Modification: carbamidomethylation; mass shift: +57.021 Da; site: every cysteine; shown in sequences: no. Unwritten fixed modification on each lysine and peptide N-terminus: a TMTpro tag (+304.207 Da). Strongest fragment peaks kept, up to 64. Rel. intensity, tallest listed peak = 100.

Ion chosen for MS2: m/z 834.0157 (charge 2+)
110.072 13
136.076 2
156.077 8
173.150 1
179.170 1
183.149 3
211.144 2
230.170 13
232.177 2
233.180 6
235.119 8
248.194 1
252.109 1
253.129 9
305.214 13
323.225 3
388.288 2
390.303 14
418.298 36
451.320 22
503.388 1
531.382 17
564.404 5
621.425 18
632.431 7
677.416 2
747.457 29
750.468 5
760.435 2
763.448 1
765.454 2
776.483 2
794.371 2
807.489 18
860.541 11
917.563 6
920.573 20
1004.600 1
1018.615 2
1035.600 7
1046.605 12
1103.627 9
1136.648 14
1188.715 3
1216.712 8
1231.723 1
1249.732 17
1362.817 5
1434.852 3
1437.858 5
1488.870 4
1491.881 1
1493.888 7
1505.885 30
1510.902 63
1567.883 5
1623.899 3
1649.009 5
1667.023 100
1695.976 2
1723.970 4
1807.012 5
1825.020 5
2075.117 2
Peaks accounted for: 1667.02 (precursor), 418.30 (b1), 747.46 (b4), 451.32 (y1), 920.57 (y6), 621.43 (y3), 807.49 (y5), 1249.73 (y9), 531.38 (b2), 390.30 (a1), 1136.65 (y8), 305.21 (intact tag), 1046.61 (b7), 860.54 (b5), 1103.63 (b8), 1216.71 (b9), 632.43 (b3), 1035.60 (y7), 917.56 (b6), 750.47 (y4), 564.40 (y2), 1188.72 (a9), 1018.62 (a7), 1231.72 (y9-H2O), 503.39 (a2)
Interpretation: IITDLGEGLK [confident]
Mods: only the fixed ones
Elemental formula: C63[13C]14H133N13[15N]4O22
Explained intensity: 63%
Bond coverage: 9 of 9
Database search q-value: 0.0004
From protein: Dystrophin-like (LOC103062955, A0A9F5MVI1)
Protein positions: 1508-1517
Taxon: Python bivittatus
Observed mass: 1666.017 Da
Stretches of unproven order: none

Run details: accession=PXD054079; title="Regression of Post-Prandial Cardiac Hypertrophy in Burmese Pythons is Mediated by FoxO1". The sample was sourced from Python bivittatus. Sample conditions: material: heart ventricle tissue; mixed: pooled feeding timepoints (TMT multiplex). For digestion, trypsin was used. The measurements were made on Q Exactive HF-X. Charge deconvolution was applied to those fragments whose charge was readable.